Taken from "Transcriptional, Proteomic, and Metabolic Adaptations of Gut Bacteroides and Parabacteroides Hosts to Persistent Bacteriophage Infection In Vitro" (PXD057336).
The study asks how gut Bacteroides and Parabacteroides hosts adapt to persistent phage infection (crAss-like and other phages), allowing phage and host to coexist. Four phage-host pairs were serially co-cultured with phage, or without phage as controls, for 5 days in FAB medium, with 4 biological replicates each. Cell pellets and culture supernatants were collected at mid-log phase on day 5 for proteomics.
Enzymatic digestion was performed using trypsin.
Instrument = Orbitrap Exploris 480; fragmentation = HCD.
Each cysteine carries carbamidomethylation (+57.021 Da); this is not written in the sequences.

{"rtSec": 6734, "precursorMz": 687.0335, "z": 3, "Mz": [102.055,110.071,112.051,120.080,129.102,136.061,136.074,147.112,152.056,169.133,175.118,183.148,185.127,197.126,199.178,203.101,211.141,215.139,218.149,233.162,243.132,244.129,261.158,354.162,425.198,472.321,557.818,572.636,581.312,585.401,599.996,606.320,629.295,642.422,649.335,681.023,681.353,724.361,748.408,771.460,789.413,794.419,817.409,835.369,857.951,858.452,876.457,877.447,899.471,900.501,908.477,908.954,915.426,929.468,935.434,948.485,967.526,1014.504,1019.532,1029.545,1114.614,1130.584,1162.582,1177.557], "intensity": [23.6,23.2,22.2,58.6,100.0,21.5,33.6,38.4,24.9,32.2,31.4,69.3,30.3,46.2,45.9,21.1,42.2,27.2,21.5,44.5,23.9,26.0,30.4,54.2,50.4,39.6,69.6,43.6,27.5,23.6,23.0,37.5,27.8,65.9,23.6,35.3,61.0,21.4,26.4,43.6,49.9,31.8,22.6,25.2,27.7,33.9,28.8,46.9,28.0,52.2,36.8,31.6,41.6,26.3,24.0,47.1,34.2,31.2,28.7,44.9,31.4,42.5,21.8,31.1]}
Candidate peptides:
* SGVTHFTAKTEEEGLALIR: uncertain, 50%
* SGVTHFTAKTEEEGLALLR: uncertain, 50%
The sequence fits with Ile and with Leu.
Precursor neutral mass: 2058.079 Da
Fragment annotation (first sequence): Imm-E at 102.055 | Imm-H at 110.071 | Imm-F at 120.080 | y1 at 175.118 | b3 at 244.129 | y4 at 472.321 | y5 at 585.401 | b6 at 629.295 | y6 at 642.422 | precursor-18^3 at 681.023 | precursor-17^3 at 681.353 | y7 at 771.460 | y14^2 at 789.413 | y15^2 at 857.951 | y15^2 iso1 at 858.452 | b17-18^2 at 877.447 | y16-18^2 at 899.471 | y8 at 900.501 | y16^2 at 908.477 | b9 at 929.468 | y9 at 1029.545 | y10 at 1130.584